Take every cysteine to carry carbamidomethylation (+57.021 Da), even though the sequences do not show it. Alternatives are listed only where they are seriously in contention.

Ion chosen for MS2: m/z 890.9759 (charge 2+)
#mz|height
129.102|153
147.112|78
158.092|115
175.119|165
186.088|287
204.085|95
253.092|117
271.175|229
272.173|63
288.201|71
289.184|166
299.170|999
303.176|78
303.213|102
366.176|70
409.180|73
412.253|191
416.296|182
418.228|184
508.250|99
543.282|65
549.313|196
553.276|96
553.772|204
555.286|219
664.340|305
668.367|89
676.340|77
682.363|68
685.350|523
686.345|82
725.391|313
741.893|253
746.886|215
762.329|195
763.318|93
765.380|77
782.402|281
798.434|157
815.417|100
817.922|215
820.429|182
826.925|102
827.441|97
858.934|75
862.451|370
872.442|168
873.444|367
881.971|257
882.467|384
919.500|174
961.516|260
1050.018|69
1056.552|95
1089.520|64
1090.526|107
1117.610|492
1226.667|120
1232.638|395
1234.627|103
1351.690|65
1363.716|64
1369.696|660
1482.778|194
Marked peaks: 147.112 [y1], 289.184 [y3], 418.228 [y4], 555.286 [y5], 668.367 [y6], 725.391 [y7], 862.451 [y8], 961.516 [y9], 1117.610 [y11], 1232.638 [y12], 1369.696 [y13], 685.350 [y13^2+], 1482.778 [y14], 741.893 [y14^2+], 798.434 [y15^2+], 186.088 [b2], 299.170 [b3], 412.253 [b4], 549.313 [b5], 664.340 [b6], 820.429 [b8], 919.500 [b9], 1056.552 [b10], 1226.667 [b12], 1363.716 [b13], 682.363 [b13^2+], 746.886 [b14^2+], 782.402 [b15^2+], 817.922 [b16^2+], 129.102 [y1-H2O], 1351.690 [y13-H2O], 676.340 [y13-H2O^2+], 158.092 [a2], 271.175 [a3], 881.971 [parent-H2O^2+], 882.467 [parent-NH3^2+], 253.092 [HD internal], 366.176 [IHD internal], 409.180 [HDGV internal]
Matches:
1. NALIHDGVVHGLHEAAK (confident)
Modified residues: none; Elemental formula: C78H125N25O23; Theoretical neutral mass: 1779.9380 Da; Precursor mass error: -0.4 ppm; Explained intensity: 76%; Backbone bonds with an ion: 14 of 16; From protein: 40S ribosomal protein S12 (100114141, A0A7M7LM97); Residues: 30-46; Organism: Nasonia vitripennis; Observed mass: 1779.937 Da; Stretches of unproven order: N1-A2, G7-V8

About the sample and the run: Sample origin: Nasonia vitripennis. The protease here was trypsin. Mass spectrometer used: Q Exactive HF.